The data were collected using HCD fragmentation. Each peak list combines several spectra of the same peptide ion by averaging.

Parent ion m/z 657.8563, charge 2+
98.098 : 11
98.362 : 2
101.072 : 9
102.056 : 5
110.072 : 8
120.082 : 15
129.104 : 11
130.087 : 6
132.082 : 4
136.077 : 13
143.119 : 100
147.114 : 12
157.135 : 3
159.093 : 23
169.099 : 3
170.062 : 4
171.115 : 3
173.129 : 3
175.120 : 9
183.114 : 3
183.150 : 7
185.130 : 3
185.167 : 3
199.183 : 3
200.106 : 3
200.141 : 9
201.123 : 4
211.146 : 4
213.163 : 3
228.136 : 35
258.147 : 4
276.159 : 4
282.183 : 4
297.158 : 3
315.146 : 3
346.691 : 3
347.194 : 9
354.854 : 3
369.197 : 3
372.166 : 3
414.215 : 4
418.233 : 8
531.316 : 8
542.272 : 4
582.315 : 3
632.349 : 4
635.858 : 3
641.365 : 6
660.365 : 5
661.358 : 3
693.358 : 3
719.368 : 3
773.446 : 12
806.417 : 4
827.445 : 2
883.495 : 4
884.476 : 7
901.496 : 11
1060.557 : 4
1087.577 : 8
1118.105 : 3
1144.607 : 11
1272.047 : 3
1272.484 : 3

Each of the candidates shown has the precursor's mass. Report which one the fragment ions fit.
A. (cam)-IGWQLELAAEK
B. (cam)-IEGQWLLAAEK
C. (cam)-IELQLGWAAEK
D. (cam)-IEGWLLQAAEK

A = (cam)-IGWQLELAAEK.

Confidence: confident
Peaks accounted for:
101.072 → imm. Q
102.056 → imm. E
129.104 → y1-18
130.087 → y1-17
143.119 → a1
147.114 → y1
157.135 → int(LA-28)
159.093 → imm. W
171.115 → b1
185.130 → int(LA)
200.141 → a2
228.136 → b2
258.147 → y2-18
276.159 → y2
315.146 → int(WQ)
347.194 → y3
372.166 → int(GWQ)
414.215 → b3
418.233 → y4
531.316 → y5
542.272 → b4
660.365 → y6
661.358 → y6+i
773.446 → y7
883.495 → y8-18
884.476 → y8-17
901.496 → y8
1087.577 → y9
1144.607 → y10